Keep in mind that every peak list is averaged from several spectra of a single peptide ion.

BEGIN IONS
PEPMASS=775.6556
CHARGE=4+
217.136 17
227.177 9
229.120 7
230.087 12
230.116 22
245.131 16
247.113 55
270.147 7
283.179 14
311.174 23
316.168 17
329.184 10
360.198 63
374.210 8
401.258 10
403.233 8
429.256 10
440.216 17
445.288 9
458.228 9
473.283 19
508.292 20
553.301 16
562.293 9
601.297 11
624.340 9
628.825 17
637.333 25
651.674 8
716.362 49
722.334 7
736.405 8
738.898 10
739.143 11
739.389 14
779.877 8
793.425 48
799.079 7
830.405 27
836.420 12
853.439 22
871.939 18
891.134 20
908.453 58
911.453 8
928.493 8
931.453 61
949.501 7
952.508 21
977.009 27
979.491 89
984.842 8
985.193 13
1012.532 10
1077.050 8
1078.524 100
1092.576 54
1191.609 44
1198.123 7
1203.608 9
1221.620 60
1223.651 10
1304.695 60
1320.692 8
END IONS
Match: FPAIIYGGKEAPLAIELDHDKVMNMQAK
Est. probability: 0.99
Alternative assignments: -
Mods: none | Elemental formula: C140H223N35O40S2 | Calculated monoisotopic mass: 3098.5933 Da | Matched intensity: 27% | Protein: Large ribosomal subunit protein bL25 (rplY, P68919) | Stretches of unproven order: G7-K9, E16-D18, H19-D20, K21-V22, M23-A27
Fragment assignments: 722.33 (y6), 949.50 (y8), 601.30 (y10 2+), 779.88 (y13 2+), 836.42 (y14 2+), 871.94 (y15 2+), 928.49 (y16 2+), 977.01 (y17 2+), 651.67 (y17 3+), 1012.53 (y18 2+), 1077.05 (y19 2+), 1198.12 (y22 2+), 799.08 (y22 3+), 853.44 (y23 3+), 891.13 (y24 3+), 952.51 (y26 3+), 984.84 (y27 3+), 738.90 (y27 4+), 245.13 (b2), 316.17 (b3), 429.26 (b4), 793.43 (b22 3+), 985.19 (b27 3+), 329.18 (y3-NH3), 217.14 (a2), 401.26 (a4), 739.14 (y27 4+ 13C), 739.39 (y27 4+ 13C2)

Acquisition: The sample was prepared from Escherichia coli. Method used for fragmentation: HCD.